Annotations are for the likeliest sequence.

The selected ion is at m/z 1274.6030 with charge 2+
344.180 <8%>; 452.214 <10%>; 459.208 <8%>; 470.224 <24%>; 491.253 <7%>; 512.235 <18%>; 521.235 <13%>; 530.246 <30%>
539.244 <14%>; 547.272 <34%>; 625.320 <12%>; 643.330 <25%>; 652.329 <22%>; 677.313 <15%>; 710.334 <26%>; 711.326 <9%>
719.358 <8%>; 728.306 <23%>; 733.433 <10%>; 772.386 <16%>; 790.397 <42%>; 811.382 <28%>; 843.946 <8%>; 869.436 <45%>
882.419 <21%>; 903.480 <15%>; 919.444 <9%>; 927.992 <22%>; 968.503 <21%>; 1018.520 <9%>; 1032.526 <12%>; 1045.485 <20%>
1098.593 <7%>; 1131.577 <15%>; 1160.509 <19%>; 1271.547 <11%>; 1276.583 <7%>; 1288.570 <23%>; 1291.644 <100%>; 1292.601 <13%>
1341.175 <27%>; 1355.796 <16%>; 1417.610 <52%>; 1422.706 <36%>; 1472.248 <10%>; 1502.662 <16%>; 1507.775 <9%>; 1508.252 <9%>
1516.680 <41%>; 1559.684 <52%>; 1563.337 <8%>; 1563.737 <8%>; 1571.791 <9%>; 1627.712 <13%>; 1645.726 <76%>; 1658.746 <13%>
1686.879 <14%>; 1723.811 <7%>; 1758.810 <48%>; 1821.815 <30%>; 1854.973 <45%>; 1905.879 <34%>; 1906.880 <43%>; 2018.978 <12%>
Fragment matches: 344.180 = internal TEL, 459.208 = internal DTEL, 491.253 = internal TELF, 512.235 = b5-H2O, 530.246 = b5, 547.272 = y5, 625.320 = b6-H2O, 643.330 = b6, 710.334 = y6, 772.386 = b7-H2O, 790.397 = b7, 811.382 = y7, 882.419 = y8, 903.480 = b8, 1032.526 = b9, 1045.485 = y9, 1160.509 = y10, 1271.547 = y11-NH3, 1288.570 = y11, 1417.610 = y12, 1516.680 = y13, 1627.712 = y14-H2O, 1645.726 = y14, 1758.810 = y15, 1905.879 = y16, 1906.880 = y16 isotope
Putative IDs:
#1 LADTELFIEVEQDYATYGDEVK 0.99
Modified residues: none
Theoretical neutral mass: 2547.1904 Da
Share of listed intensity explained: 48%
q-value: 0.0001
Observed mass: 2547.191 Da

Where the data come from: Sample source (organism): Synechocystis sp. PCC 6803 substr. GT-S. Phycobilisome core was cross-linked with BS3-H12/D12 (10-, 50- or 100-fold excess), quenched with Tris, desalted and acetone precipitated. It was reduced with TCEP, alkylated with iodoacetamide and digested with Lys-C and trypsin, then analysed by LC-MS/MS on a Q Exactive HF. Sample details: treatment: BS3 chemical cross-linking. The sample was digested using trypsin. Which instrument? Q Exactive HF.